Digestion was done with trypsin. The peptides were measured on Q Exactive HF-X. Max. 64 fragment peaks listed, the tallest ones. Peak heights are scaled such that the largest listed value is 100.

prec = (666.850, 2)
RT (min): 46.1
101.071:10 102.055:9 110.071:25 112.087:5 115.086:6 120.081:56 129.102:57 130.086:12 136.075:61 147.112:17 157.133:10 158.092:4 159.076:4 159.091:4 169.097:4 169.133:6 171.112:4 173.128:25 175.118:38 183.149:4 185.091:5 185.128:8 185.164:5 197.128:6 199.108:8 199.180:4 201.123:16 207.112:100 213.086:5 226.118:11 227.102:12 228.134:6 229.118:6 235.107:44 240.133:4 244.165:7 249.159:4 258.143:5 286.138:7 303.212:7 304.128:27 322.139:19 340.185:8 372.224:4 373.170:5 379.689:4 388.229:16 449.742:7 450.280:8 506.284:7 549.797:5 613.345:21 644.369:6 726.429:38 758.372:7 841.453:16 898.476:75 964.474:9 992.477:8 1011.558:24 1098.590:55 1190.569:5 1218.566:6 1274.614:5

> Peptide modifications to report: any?
No modifications to list.

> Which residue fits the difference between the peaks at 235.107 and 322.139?
Gap 87.032: serine (S), residue mass 87.032.

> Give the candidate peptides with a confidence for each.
{"SFSLGDIYFKR": "99%"}

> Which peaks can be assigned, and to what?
{"y1": 175.118, "y2": 303.212, "y3": 450.280, "y4": 613.345, "y5": 726.429, "y6": 841.453, "y7": 898.476, "y7^2": 449.742, "y8": 1011.558, "y8^2": 506.284, "y9": 1098.590, "y9^2": 549.797, "b2": 235.107, "b3": 322.139, "y1-NH3": 158.092, "b3-H2O": 304.128, "a2": 207.112, "LG internal": 171.112, "SL-CO internal": 173.128, "SL internal": 201.123, "DI internal": 229.118, "SLG-H2O internal": 240.133, "SLG internal": 258.143, "LGD internal": 286.138, "SLGD internal": 373.170, "imm(R-NH3)": 112.087, "imm(F)": 120.081, "imm(Y)": 136.075}

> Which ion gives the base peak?
The m/z 207.112 peak is a2, meaning the first 2 residues (SF), charge 1+, minus CO.

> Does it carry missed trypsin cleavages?
Missed cleavages: 1; C-terminal to K10.

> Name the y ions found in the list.
y1, y2, y3, y4, y5, y6, y7, y8 and y9.

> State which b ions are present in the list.
b2 and b3.